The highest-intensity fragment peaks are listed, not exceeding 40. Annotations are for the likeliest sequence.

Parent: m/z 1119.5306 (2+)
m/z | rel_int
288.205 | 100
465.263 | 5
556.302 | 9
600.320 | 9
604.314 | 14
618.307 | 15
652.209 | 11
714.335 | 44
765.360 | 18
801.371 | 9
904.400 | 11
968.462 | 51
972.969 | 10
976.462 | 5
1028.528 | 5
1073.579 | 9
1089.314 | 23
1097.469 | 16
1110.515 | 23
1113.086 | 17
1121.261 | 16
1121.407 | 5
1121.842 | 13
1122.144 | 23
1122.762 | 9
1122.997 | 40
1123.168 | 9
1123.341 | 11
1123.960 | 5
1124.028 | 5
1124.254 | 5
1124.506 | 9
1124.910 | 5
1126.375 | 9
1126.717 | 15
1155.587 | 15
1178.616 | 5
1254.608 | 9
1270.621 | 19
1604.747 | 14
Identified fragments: y2 (288.21); y8 (968.46); b6 (714.34); b7 (801.37); b10 (1155.59); b11 (1270.62); y5-NH3 (618.31); y6-NH3 (765.36); parent-H2O^2 (1110.52)
Proposed peptide: C[+39.9949]SVIRDSLLQDGEFTMDLR (prob. 35%)
Neutral mass: 2237.047 Da

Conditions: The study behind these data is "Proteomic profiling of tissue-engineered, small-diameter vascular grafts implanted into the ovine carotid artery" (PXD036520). The material is from Ovis aries. The protease here was trypsin. The measurements were made on timsTOF Pro.